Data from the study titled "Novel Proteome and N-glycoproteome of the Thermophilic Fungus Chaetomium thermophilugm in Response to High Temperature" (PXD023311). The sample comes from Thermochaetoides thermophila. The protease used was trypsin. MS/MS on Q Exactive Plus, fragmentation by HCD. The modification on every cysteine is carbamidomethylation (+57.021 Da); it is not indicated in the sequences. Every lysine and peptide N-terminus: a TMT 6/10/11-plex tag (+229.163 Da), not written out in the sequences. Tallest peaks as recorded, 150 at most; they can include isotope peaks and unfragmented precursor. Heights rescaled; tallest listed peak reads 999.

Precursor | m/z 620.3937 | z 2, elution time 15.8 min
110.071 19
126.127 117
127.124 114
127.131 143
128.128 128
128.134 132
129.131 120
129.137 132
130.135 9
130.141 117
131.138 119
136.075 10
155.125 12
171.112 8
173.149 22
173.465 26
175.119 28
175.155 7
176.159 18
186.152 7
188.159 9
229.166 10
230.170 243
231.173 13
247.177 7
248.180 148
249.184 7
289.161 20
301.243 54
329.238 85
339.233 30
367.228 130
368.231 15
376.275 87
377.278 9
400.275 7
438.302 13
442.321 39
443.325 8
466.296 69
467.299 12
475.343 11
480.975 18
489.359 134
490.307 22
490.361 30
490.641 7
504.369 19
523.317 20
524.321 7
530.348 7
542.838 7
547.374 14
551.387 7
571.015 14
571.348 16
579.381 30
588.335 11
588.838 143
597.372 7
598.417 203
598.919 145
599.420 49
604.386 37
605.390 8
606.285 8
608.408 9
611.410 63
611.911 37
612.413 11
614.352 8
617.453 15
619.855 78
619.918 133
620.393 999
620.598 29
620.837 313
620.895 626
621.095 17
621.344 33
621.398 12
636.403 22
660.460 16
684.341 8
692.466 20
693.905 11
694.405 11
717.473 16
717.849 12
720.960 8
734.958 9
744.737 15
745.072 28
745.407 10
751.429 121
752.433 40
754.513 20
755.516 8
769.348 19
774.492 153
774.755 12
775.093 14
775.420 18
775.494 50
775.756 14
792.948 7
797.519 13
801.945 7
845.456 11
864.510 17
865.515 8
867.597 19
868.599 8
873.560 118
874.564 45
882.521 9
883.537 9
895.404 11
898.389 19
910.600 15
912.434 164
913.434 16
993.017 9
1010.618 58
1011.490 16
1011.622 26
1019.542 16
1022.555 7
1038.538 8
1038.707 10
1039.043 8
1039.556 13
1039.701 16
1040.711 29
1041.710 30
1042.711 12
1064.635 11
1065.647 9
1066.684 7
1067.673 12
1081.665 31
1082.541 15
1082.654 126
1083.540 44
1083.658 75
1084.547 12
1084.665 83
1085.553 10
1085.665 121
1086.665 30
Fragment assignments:
mz,ion
376.28,y(1)
489.36,y(2)
604.39,y(3)
717.47,y(4)
774.49,y(5)
873.56,y(6)
367.23,b(1)
466.30,b(2)
523.32,b(3)
636.40,b(4)
751.43,b(5)
864.51,b(6)
339.23,a(1)
438.30,a(2)
608.41,a(4)
620.39,prec++
110.07,H immonium
230.17,intact tag
126.13,reporter
127.12,reporter
127.13,reporter
128.13,reporter
128.13,reporter
129.13,reporter
129.14,reporter
130.14,reporter
130.14,reporter
131.14,reporter
231.17,intact tag isotope
368.23,b(1) isotope
377.28,y(1) isotope
467.30,b(2) isotope
490.36,y(2) isotope
524.32,b(3) isotope
605.39,y(3) isotope
620.90,prec++ isotope
621.40,prec++ 2nd isotope
752.43,b(5) isotope
865.52,b(6) isotope
874.56,y(6) isotope
ID: HVGLDIK, probability 99%
Molecular formula: C51[13C]8H100N12[15N]2O14; Error: -1.9 ppm; Cleavages seen: 6 of 6; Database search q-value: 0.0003